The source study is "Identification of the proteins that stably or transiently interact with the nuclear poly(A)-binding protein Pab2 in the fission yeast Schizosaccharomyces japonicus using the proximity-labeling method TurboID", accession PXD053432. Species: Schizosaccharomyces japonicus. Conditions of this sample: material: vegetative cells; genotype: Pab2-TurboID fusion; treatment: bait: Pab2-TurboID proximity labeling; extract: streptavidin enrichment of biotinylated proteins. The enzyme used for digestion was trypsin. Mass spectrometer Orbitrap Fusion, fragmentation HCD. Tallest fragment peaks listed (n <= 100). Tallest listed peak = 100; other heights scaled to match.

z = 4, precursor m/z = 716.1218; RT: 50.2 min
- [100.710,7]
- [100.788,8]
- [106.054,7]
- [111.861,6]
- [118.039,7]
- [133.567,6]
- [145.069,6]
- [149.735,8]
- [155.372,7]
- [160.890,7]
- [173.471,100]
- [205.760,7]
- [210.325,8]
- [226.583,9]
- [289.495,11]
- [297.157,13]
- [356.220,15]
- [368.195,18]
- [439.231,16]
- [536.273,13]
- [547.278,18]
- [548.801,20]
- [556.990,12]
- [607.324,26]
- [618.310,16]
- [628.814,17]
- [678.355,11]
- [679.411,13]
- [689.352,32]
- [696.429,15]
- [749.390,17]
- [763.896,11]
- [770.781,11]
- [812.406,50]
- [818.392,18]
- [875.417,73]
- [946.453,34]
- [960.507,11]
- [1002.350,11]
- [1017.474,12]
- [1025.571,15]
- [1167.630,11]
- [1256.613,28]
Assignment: ELLLNIGSGAGAAAPAAGAPAAAAGEAAAEEAK
Confidence: good, 90%
Modifications: none
Elemental formula: C122H201N35O44
Mass error: +0.5 ppm
Species: Schizosaccharomyces japonicus
Residues the ladder does not order: E1-L3, L4-I6, G7-G11, P15-A19, P20-A22, A29-K33
Fragment matches: PAAG internal = 297.157, b3 = 356.220, PAAGA internal = 368.195, PAAAAG internal = 439.231, y5 = 547.278, y6 = 618.310, y14^2 = 628.814, b6-NH3 = 679.411, y7 = 689.352, b6 = 696.429, y19^2 = 812.406, y8 = 818.392, y9 = 875.417, y10 = 946.453, y11 = 1017.474, b11 = 1025.571, b13 = 1167.630, y14 = 1256.613